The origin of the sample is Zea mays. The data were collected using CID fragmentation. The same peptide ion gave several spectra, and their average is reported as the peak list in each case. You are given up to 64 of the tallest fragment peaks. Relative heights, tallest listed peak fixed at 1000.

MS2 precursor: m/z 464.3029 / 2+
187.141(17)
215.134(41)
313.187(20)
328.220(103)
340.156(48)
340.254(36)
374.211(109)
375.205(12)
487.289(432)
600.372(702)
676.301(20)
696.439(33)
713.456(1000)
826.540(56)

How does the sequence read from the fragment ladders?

The neutral mass is 926.591 Da for the 2+ precursor at m/z 464.3029.

y series, read from the C-terminus, starting from water plus a proton (19.018):
y? 374.211: +355.193 = a gap, not read here
y? 487.289: +113.078 = L/I
y? 600.372: +113.083 = L/I
y? 713.456: +113.084 = L/I
y? 826.540: +113.084 = L/I
From the last y ion to the whole peptide (MH+): 101.06 = T

b-ion ladder, read starting at the N-terminus, from a single proton (1.007):
b2 215.134: +214.127 = a mass that would fit L/I + T
b3 328.220: +113.086 = L/I

Partial sequence: TLLLL<355.193>. L = Leu or Ile.

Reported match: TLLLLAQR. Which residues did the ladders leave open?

AQR accounts for the 355.193 gap (calc. 355.197).
Peptide mass: 926.591 Da (calculated).

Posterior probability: 0.99
Interpreted peaks: 374.21: y_3, 487.29: y_4, 600.37: y_5, 713.46: y_6, 826.54: y_7, 215.13: b_2, 328.22: b_3, 696.44: y_6-NH3, 187.14: a_2, 313.19: int(LAQ), 340.25: int(LLL)